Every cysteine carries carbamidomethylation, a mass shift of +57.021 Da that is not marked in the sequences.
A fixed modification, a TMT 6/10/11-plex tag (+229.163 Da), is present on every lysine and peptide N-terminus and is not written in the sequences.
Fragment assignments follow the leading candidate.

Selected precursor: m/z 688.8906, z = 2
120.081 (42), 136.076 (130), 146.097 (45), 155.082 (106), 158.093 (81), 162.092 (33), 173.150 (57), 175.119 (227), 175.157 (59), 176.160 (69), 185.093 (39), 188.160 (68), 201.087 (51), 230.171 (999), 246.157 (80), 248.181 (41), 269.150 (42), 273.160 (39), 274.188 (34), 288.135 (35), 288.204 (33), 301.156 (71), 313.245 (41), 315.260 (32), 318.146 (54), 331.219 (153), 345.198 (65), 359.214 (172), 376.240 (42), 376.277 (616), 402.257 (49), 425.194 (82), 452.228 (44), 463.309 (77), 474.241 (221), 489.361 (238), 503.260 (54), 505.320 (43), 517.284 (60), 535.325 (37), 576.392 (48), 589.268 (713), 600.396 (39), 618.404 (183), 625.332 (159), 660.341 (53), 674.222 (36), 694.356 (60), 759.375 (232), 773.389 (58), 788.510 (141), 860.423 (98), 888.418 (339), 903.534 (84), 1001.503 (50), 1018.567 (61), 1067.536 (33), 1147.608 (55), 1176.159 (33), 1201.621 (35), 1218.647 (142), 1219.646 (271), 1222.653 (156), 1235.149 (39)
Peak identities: y1 +K at 376.277, y2 +L at 489.361, y3 +E at 618.404, y5 +VA at 788.510, y6 +D at 903.534, y7 +D at 1018.567, b1 +E at 359.214, b2 +D at 474.241, b3 +D at 589.268, b5 +VA at 759.375, b6 +E at 888.418, b7 +L at 1001.503, y3-H2O at 600.396, a1 at 331.219, a6 at 860.423, internal AE at 201.087, whole tag at 230.171
Peptide: EDDVAELK, probability 0.99
Molecular formula: C54[13C]8H103N11[15N]2O21
Theoretical neutral mass: 1375.7601 Da
Matched intensity: 58%
Cleavages seen: 6 of 7
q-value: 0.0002
Neutral mass: 1375.767 Da
Residues whose order the peaks leave open: V4-A5

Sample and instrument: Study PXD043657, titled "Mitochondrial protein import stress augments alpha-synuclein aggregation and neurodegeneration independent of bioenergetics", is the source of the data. The biological material was derived from Mus musculus. Mouse model of Parkinson disease expressing A53T alpha-synuclein was compared with the same model carrying a mild mitochondrial protein import clogger (Ant1 mutant). Detergent-insoluble fractions of spinal cord were analysed by TMT proteomics to find co-aggregating mitochondrial proteins. Experimental condition: material: spinal cord, Triton X-100 insoluble fraction; extract: 0.5% Triton X-100 insoluble fraction. Proteins were proteolysed with trypsin. Instrument: Orbitrap Fusion Lumos.